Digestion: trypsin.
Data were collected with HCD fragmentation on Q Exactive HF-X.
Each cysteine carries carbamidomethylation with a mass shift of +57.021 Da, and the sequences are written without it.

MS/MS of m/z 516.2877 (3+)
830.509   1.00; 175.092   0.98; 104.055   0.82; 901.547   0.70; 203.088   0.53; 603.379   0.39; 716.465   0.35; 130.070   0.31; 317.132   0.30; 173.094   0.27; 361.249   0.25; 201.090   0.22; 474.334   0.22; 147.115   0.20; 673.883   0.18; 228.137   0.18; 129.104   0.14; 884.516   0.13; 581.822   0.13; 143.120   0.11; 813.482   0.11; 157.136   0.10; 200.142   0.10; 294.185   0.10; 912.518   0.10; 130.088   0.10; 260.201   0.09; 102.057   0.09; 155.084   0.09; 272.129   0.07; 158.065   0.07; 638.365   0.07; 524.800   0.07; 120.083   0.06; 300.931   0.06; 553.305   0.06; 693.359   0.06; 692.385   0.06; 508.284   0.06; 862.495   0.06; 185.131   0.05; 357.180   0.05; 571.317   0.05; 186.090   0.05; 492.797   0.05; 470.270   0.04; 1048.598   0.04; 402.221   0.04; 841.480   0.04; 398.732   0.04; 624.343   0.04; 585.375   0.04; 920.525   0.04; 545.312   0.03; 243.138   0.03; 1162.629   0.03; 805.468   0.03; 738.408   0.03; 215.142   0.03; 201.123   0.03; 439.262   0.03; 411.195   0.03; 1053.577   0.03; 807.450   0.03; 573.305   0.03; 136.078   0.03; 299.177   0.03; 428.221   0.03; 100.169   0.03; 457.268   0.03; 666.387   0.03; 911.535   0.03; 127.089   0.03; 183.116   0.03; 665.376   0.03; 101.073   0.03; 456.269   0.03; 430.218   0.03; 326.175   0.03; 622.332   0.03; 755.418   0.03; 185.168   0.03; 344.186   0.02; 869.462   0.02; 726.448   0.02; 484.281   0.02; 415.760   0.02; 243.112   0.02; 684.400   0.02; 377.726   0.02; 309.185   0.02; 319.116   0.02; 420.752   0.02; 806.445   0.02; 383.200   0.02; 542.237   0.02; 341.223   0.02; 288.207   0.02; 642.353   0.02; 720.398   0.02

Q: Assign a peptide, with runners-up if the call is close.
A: {"AEALNGAIDRLEFK": "99%"}

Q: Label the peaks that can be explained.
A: imm(E) (102.057), imm(F) (120.083), y1-H2O (129.104), y1-NH3 (130.088), y1 (147.115), a2 (173.094), b2 (201.090), b3 (272.129), y2 (294.185), y9(2+) (524.800), y10-NH3(2+) (573.305), y10(2+) (581.822), y11(2+) (638.365), y12-NH3(2+) (665.376), y12(2+) (673.883), y13(2+) (738.408), y6 (807.450), y7 (920.525), y9 (1048.598), y10 (1162.629)
Likely also present: MANLEITLK, charge 2, m/z 516.80; its peaks: b2 (203.088), y2 (260.201), b3 (317.132), y3 (361.249), b4 (430.218), y4 (474.334), y5 (603.379), y6 (716.465), y7 (830.509), y8 (901.547)